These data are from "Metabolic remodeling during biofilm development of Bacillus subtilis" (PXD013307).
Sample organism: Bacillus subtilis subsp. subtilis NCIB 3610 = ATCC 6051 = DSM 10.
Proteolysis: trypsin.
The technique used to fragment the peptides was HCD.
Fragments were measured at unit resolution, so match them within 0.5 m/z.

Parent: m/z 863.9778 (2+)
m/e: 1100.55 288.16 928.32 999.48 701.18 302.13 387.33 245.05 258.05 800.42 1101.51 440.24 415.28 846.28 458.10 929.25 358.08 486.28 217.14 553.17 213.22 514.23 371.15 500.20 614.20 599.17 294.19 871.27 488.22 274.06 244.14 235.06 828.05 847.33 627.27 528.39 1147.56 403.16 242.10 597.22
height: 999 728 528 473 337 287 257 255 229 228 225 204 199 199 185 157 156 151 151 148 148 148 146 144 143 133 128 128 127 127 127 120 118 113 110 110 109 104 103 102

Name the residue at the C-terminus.
R = arginine.

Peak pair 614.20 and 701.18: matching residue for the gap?
The difference is 86.98, which corresponds to serine (S), residue mass 87.03.

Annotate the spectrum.
y2 (288.16), y3 (403.16), y5 (614.20), y6 (701.18), y7 (800.42), y8 (871.27), y9 (928.32), y10 (999.48), y11 (1100.55), b2 (213.22), b5 (514.23), b6 (627.27), y5-NH3 (597.22), a3 (242.10), a5 (486.28), y4-NH3 or y10++ (500.20), y9 iso1 (929.25), y11 iso1 (1101.51)

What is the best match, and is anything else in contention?
1) VLGPFITAGAVSPNDLR: very high, 99%

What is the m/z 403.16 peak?
The peak at m/z 403.16 is y3: the last 3 residues (DLR), charge 1+.

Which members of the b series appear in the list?
b2, b5 and b6.